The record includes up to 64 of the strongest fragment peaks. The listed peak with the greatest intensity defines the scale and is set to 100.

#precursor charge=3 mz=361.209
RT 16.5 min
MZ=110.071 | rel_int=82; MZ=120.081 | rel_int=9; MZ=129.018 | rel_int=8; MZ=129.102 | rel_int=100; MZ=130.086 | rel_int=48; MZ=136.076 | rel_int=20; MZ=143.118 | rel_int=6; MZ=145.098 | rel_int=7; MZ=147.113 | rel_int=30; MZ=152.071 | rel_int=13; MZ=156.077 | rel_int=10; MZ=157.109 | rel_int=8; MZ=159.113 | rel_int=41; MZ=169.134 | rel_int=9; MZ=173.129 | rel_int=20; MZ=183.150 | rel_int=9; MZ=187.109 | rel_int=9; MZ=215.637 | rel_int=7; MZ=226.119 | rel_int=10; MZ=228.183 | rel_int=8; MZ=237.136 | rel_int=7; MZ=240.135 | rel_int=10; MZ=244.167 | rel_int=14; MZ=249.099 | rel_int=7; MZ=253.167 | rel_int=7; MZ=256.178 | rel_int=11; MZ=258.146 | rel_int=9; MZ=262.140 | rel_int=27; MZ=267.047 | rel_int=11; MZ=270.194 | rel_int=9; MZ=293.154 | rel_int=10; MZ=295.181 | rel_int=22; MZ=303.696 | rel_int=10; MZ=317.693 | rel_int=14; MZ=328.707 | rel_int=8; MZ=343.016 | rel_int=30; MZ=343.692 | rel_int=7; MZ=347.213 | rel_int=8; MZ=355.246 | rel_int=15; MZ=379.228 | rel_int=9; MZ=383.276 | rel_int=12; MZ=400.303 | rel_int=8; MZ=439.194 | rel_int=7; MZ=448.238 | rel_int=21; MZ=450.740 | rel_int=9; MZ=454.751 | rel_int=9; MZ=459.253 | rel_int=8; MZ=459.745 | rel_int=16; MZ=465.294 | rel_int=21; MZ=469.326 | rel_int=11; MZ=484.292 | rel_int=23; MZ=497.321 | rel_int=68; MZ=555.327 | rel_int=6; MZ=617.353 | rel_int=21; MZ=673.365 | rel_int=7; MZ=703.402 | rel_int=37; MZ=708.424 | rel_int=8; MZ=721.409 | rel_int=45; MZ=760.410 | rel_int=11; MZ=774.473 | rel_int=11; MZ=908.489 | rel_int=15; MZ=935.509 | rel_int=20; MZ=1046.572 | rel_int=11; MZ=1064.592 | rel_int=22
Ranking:
1. RIINHSVDK, probability 0.50
2. RILNHSVDK, probability 0.50
Leucine and isoleucine cannot be told apart here.
Ion assignments under the best match: 110.071 [imm H] | 129.102 [y1-H2O] | 130.086 [y1-NH3] | 147.113 [y1] | 159.113 [internal SV-CO] | 187.109 [internal SV] | 253.167 [b2-NH3] | 262.140 [y2] | 270.194 [b2] | 293.154 [y5++] | 317.693 [b5++] | 383.276 [b3] | 439.194 [internal HSVD] | 448.238 [y4] | 454.751 [y8-NH3++] | 459.253 [b8-H2O++] | 459.745 [b8-NH3++] | 469.326 [a4] | 497.321 [b4] | 617.353 [b5-NH3] | 703.402 [b6-H2O] | 721.409 [b6] | 908.489 [y8-NH3] | 935.509 [b8]

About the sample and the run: The sample material stems from Homo sapiens. Sample details: material: primary tumor tissue (colon); clinical group: colorectal adenocarcinoma; extract: HLA class I peptides (W6/32 immunoprecipitation). Proteolytic digestion was not part of the sample preparation. These spectra were measured on Orbitrap Ascend.